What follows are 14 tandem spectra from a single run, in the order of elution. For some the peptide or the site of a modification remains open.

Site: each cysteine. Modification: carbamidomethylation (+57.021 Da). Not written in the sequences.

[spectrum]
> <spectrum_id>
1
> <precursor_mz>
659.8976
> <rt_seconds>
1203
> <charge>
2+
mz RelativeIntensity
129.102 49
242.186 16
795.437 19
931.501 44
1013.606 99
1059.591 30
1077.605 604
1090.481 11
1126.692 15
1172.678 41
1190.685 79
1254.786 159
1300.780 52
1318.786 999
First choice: KLPGKGKSTM[+15.9949]KK
Estimated probability: 0.90
Mods: oxidation on M10 | Chemical formula: C57H107N17O16S | Theoretical neutral mass: 1317.7802 Da | Intensity explained: 88% | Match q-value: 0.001
Annotation: parent = 1318.786, y10 = 1077.605, y10-64 = 1013.606, y11 = 1190.685, y1-18 = 129.102, b11 = 1172.678, y10-18 = 1059.591, y7 = 795.437, b2 = 242.186, y11-64 = 1126.692

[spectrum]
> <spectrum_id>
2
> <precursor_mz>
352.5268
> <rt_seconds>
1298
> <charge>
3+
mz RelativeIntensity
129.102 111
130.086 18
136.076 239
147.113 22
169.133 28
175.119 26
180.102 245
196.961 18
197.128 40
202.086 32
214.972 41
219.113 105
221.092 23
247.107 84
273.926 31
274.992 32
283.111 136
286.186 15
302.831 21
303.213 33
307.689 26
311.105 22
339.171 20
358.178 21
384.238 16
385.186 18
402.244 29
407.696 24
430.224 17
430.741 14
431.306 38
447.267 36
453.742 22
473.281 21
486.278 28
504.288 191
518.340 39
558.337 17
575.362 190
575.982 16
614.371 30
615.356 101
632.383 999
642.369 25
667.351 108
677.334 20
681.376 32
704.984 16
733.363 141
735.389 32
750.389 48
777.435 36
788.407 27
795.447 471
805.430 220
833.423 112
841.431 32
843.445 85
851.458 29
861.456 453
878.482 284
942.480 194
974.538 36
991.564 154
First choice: LM[+15.9949]YGGSKRK
Estimated probability: 0.99
Mods: oxidation on M2 | Chemical formula: C45H78N14O13S | Theoretical neutral mass: 1054.5594 Da | Intensity explained: 53% | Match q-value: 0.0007
Annotation: y6 = 632.383, y7 = 795.447, y8-64 = 878.482, imm. Y = 136.076, y8 = 942.480, y5 = 575.362, M[+15.9949]Y-28 internal = 283.111, y1-18 = 129.102, y6-17 = 615.356, b2-64 = 197.128, y4 = 518.340, y3 = 431.306, y7-18 = 777.435, y2 = 303.213, y6-18 = 614.371, y6-18^2+ = 307.689, YG internal = 221.092, M[+15.9949]Y internal = 311.105, y1 = 147.113, y1-17 = 130.086, y5-17 = 558.337, y2-17 = 286.186

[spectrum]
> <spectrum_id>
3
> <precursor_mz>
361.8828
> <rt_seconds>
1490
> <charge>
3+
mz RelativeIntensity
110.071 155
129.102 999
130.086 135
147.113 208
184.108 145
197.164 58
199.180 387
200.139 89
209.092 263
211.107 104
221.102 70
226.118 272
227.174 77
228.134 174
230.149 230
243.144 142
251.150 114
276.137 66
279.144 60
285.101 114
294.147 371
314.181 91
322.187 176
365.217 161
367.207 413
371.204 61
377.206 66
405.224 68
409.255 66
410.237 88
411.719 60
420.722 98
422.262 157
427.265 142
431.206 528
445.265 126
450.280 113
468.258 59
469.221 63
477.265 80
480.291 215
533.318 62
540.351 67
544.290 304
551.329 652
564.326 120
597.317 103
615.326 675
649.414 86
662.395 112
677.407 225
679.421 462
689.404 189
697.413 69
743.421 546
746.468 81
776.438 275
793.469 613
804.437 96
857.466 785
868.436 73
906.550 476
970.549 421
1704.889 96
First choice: ILNKAIHM[+15.9949]K
Estimated probability: 0.99
Mods: oxidation on M8 | Chemical formula: C48H86N14O12S | Theoretical neutral mass: 1082.6270 Da | Intensity explained: 70% | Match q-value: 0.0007
Annotation: y1-18 = 129.102, y7 = 857.466, y5 = 615.326, y5-64 = 551.329, y7-64 = 793.469, y6 = 743.421, y3 = 431.206, y8-64 = 906.550, y6-64 = 679.421, y8 = 970.549, y3-64 = 367.207, a2 = 199.180, y2 = 294.147, y4 = 544.290, y2-64 = 230.149, y4-64 = 480.291, y1 = 147.113, AIH internal = 322.187, imm. H = 110.071, LNKA internal = 427.265, y1-17 = 130.086, KAIH internal = 450.280, y7-17^2+ = 420.722, NKA internal = 314.181, y8-17^2+ = 477.265, b2 = 227.174, b5 = 540.351, y2-18 = 276.137, AIHM[+15.9949] internal = 469.221

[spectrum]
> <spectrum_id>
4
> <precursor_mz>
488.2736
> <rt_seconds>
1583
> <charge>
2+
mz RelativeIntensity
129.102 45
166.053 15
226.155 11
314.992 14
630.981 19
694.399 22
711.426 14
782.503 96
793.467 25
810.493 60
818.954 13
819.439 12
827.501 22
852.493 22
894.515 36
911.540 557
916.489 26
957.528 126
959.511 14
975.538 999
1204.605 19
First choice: RPRSTLVM[+15.9949]
Estimated probability: 0.90
Mods: oxidation on M8 | Chemical formula: C40H74N14O12S | Theoretical neutral mass: 974.5331 Da | Intensity explained: 57% | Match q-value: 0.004
Annotation: parent = 975.538, a7 = 782.503, b7 = 810.493, b7-17 = 793.467, b6-17 = 694.399, y1 = 166.053, b6 = 711.426, y7 = 819.439

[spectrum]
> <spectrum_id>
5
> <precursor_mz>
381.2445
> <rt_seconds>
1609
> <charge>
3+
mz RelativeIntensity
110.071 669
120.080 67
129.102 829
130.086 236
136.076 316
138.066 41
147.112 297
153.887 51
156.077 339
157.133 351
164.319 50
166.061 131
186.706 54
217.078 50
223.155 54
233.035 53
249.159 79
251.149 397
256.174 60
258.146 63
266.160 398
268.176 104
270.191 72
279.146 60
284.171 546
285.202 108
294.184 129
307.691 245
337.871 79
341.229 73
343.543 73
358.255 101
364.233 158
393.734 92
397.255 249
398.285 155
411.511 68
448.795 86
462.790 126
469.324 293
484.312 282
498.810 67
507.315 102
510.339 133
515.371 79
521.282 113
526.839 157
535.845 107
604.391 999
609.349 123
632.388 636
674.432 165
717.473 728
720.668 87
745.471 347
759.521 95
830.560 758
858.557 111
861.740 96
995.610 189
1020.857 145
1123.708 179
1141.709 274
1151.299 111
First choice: AIRKYIIHK
Estimated probability: 0.99
Mods: none | Chemical formula: C54H92N16O11 | Theoretical neutral mass: 1140.7131 Da | Intensity explained: 65% | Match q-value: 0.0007
Annotation: a5 = 604.391, y1-18 = 129.102, a7 = 830.560, a6 = 717.473, imm. H = 110.071, b5 = 632.388, y2 = 284.171, y2-18 = 266.160, a2 = 157.133, b6 = 745.471, imm. Y = 136.076, y1 = 147.112, b4 = 469.324, y3 = 397.255, b5-18^2+ = 307.691, y1-17 = 130.086, b8 = 995.610, b6-18^2+ = 364.233, IRK internal = 398.285, y4 = 510.339, b7 = 858.557, y8^2+ = 535.845, b3 = 341.229

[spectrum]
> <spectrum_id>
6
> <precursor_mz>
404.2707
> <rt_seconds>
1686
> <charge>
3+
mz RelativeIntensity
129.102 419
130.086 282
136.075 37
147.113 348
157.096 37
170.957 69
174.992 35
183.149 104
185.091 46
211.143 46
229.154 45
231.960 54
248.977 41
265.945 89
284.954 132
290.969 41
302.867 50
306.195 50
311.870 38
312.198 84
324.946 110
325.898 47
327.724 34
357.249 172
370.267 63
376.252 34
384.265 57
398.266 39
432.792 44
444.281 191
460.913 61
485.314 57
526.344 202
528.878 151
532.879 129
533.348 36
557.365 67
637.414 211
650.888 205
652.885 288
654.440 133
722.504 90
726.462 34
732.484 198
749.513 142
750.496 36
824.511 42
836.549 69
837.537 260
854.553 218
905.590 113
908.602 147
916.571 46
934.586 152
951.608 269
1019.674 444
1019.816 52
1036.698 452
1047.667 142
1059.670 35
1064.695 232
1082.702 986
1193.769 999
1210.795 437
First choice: KLRAGKLSPLK
Estimated probability: 0.99
Mods: none | Chemical formula: C55H103N17O13 | Theoretical neutral mass: 1209.7921 Da | Intensity explained: 56% | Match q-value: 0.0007
Annotation: y10 = 1082.702, a10 = 1036.698, parent = 1210.795, y1-18 = 129.102, y1 = 147.113, y1-17 = 130.086, b9 = 951.608, b10 = 1064.695, b8 = 854.553, b6-17 = 637.414, b5 = 526.344, y4 = 444.281, y3 = 357.249, b9-17 = 934.586, b7-18 = 749.513, b10-17 = 1047.667, b6 = 654.440, PL-28 internal = 183.149, b8-18 = 836.549, y5 = 557.365, y9^2+ = 485.314, b7^2+ = 384.265, SP internal = 185.091, PL internal = 211.143, parent-18^3+ = 398.266, SP-28 internal = 157.096, b7-17 = 750.496, b6^2+ = 327.724

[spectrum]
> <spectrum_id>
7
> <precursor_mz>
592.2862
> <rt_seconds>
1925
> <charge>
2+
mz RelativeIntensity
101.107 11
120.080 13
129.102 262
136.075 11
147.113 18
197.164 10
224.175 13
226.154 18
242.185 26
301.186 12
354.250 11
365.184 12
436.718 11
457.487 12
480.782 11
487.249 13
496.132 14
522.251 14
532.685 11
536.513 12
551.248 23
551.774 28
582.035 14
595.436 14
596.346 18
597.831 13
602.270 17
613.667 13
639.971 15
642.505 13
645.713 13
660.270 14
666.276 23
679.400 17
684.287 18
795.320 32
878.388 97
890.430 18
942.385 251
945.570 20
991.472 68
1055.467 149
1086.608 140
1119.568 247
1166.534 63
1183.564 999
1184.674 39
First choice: KLFEDGEM[+15.9949]AK
Estimated probability: 0.99
Mods: oxidation on M8 | Chemical formula: C51H82N12O18S | Theoretical neutral mass: 1182.5591 Da | Intensity explained: 70% | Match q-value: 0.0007
Annotation: parent = 1183.564, y1-18 = 129.102, y8 = 942.385, y9 = 1055.467, y8-64 = 878.388, y9-64 = 991.472, y7 = 795.320, b2 = 242.185, y5 = 551.248, y6 = 666.276, y1 = 147.113, y5-64 = 487.249, imm. F = 120.080, b2-18 = 224.175, y3-64 = 301.186, y3 = 365.184, a1 = 101.107

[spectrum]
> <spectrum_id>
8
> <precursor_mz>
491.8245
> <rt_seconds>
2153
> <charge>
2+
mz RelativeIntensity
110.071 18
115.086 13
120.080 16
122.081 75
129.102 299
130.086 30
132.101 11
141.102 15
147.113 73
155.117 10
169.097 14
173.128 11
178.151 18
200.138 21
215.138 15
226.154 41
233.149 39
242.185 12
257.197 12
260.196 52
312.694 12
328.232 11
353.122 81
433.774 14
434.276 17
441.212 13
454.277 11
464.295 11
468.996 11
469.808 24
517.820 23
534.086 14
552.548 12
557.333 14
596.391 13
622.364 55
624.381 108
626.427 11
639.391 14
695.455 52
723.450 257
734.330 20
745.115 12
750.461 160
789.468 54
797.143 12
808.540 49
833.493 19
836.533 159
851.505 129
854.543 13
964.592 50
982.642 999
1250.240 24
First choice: TVRPVAVLK
Estimated probability: 0.60
Alternatives: RPLSAVVLK (prob. 0.40)
More than one sequence is compatible with the scan.
Annotation (best match): parent = 982.642, y1-18 = 129.102, b7 = 723.450, b8 = 836.533, b6 = 624.381, y1 = 147.113, y2 = 260.196, a7 = 695.455, a8 = 808.540, y1-17 = 130.086, b6^2+ = 312.694, y2-18 = 242.185, b4 = 454.277, y6 = 626.427, a2 = 173.128

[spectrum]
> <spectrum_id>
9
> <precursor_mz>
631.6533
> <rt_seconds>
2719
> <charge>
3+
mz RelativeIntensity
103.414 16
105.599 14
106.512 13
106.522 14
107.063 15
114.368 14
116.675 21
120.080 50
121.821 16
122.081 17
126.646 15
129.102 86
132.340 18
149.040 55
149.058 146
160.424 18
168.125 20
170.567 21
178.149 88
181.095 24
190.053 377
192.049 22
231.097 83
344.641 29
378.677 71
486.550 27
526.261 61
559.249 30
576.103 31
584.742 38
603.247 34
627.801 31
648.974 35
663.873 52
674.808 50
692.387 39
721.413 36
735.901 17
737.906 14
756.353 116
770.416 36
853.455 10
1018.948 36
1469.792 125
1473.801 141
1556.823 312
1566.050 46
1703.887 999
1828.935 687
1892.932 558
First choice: [+42.0106]-M[+15.9949]FSSSAKIVKPNGEKPD
Estimated probability: 0.90
Mods: acetylation on the N-terminus and oxidation on M1 | Chemical formula: C82H133N21O28S | Theoretical neutral mass: 1891.9350 Da | Intensity explained: 57% | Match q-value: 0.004
Annotation: y16 = 1703.887, parent = 1892.932, b1 = 190.053, y15 = 1556.823, y14 = 1469.792, y7 = 756.353, y2 = 231.097, y7^2+ = 378.677, PNGEK internal = 526.261, imm. F = 120.080

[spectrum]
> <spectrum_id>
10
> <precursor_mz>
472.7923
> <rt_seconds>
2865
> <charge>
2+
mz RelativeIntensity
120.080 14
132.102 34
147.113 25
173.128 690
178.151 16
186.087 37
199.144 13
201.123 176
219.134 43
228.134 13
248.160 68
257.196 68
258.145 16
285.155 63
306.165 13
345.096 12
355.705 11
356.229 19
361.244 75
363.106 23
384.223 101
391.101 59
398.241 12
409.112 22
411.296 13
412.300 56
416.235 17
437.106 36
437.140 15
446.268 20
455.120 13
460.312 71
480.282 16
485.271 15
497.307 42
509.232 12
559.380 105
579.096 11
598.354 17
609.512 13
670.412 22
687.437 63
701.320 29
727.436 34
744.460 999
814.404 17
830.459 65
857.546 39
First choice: SLGQVVITK
Estimated probability: 0.99
Mods: none | Chemical formula: C42H77N11O13 | Theoretical neutral mass: 943.5702 Da | Intensity explained: 78% | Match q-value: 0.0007
Annotation: y7 = 744.460, a2 = 173.128, b2 = 201.123, y5 = 559.380, GQVV internal = 384.223, y3 = 361.244, y4 = 460.312, y2 = 248.160, GQV internal = 285.155, y6 = 687.437, y8 = 857.546, GQ internal = 186.087, y7-17 = 727.436, y1 = 147.113, y6-17 = 670.412, b3 = 258.145, b5 = 485.271, QV internal = 228.134, VV internal = 199.144, LGQV internal = 398.241

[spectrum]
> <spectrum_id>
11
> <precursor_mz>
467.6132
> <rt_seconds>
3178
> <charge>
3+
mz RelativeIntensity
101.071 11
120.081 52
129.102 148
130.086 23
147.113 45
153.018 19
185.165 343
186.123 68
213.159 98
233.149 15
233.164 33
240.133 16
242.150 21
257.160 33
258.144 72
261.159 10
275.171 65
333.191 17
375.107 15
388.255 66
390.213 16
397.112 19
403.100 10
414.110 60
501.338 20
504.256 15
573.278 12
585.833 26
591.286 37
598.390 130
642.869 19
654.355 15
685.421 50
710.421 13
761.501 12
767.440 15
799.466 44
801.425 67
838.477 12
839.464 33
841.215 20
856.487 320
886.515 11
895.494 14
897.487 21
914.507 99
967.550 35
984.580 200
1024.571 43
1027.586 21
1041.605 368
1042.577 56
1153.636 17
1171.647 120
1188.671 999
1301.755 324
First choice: VLFGKGNSPLLQK
Estimated probability: 0.99
Mods: none | Chemical formula: C65H109N17O17 | Theoretical neutral mass: 1399.8187 Da | Intensity explained: 87% | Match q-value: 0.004
Annotation: y11 = 1188.671, y10 = 1041.605, a2 = 185.165, y12 = 1301.755, y8 = 856.487, y9 = 984.580, y1-18 = 129.102, y5 = 598.390, y11-17 = 1171.647, b2 = 213.159, y2-17 = 258.144, GK internal = 186.123, y3 = 388.255, y2 = 275.171, imm. F = 120.081, y6 = 685.421, y1 = 147.113, y7 = 799.466, y10-17 = 1024.571, y9-17 = 967.550, LF-28 internal = 233.164, y8-17 = 839.464, y2-18 = 257.160, y11-18^2+ = 585.833, y1-17 = 130.086, LQ internal = 242.150, y4 = 501.338, y12-17^2+ = 642.869, FGK internal = 333.191, FGKG internal = 390.213, y8-18 = 838.477, imm. Q = 101.071, LF internal = 261.159

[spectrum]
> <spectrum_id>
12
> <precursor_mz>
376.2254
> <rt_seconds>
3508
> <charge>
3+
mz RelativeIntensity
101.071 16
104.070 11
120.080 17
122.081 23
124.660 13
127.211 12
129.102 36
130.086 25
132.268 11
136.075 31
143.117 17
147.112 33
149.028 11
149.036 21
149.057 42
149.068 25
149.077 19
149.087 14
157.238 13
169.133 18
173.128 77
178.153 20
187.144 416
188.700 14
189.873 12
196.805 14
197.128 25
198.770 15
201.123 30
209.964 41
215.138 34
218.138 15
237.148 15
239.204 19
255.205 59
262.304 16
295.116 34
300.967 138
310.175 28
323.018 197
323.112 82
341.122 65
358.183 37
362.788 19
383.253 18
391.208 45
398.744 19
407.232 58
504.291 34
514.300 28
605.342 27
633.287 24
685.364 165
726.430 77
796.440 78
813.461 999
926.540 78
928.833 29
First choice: VTISFRIYK
Estimated probability: 0.99
Mods: none | Chemical formula: C54H87N13O13 | Theoretical neutral mass: 1125.6546 Da | Intensity explained: 61% | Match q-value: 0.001
Annotation: y6 = 813.461, TI-28 internal = 187.144, y7 = 926.540, y6-17 = 796.440, a2 = 173.128, y5 = 726.430, y6^2+ = 407.232, SFR internal = 391.208, y1-18 = 129.102, TI internal = 215.138, ISFR internal = 504.291, y1 = 147.112, imm. Y = 136.075, b2 = 201.123, y2 = 310.175, y8^2+ = 514.300, y1-17 = 130.086, TI-18 internal = 197.128, imm. F = 120.080

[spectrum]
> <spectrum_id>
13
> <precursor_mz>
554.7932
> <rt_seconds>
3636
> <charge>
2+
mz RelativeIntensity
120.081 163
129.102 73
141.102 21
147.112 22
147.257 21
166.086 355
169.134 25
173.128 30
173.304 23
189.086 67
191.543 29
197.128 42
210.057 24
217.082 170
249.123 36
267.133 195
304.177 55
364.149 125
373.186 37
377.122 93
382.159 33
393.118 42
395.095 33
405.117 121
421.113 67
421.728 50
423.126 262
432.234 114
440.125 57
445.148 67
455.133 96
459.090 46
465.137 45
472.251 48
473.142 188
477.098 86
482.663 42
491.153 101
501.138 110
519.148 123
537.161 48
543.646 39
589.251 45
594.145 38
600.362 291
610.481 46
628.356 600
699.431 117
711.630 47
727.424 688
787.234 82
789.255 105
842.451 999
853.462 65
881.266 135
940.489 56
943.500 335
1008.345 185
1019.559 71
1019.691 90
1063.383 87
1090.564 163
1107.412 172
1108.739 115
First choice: FRQPVVDTF
Estimated probability: 0.99
Mods: none | Chemical formula: C52H77N13O14 | Theoretical neutral mass: 1107.5713 Da | Intensity explained: 57% | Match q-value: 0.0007
Annotation: b7 = 842.451, b6 = 727.424, b5 = 628.356, y1 = 166.086, b8 = 943.500, a5 = 600.362, y2 = 267.133, DT internal = 217.082, imm. F = 120.081, y3-18 = 364.149, a6 = 699.431, b3 = 432.234, DT-28 internal = 189.086, b2 = 304.177, b7^2+ = 421.728, b8^2+ = 472.251, PV internal = 197.128, y2-18 = 249.123, y3 = 382.159, PV-28 internal = 169.134

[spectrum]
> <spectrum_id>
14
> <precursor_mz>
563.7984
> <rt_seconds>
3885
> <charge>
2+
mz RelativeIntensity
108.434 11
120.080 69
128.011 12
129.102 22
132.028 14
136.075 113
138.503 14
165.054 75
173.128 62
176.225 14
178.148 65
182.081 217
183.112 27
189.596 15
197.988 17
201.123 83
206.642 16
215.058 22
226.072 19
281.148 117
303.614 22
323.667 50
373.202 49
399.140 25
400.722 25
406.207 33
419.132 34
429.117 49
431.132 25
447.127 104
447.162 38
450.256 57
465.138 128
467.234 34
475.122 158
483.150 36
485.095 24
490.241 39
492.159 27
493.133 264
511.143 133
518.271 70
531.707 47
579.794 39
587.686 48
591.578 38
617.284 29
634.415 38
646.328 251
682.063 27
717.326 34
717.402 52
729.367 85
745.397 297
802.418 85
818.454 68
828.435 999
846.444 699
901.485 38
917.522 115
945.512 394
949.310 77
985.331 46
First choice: VRFDQVTVY
Estimated probability: 0.98
Mods: none | Chemical formula: C52H79N13O15 | Theoretical neutral mass: 1125.5819 Da | Intensity explained: 63% | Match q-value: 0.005
Annotation: b7-18 = 828.435, b7 = 846.444, b8 = 945.512, b6 = 745.397, b5 = 646.328, y1 = 182.081, y2 = 281.148, a8 = 917.522, imm. Y = 136.075, VT internal = 201.123, b4 = 518.271, imm. F = 120.080, a7 = 818.454, VT-28 internal = 173.128, a6 = 717.402, b5^2+ = 323.667, b6^2+ = 373.202, VT-18 internal = 183.112

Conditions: Biological source: Homo sapiens. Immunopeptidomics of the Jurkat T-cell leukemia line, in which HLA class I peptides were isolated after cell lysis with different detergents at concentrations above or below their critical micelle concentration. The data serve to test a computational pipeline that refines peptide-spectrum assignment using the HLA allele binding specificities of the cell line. The experiment did not involve protease digestion of the sample. Instrument of acquisition: Orbitrap Fusion Lumos.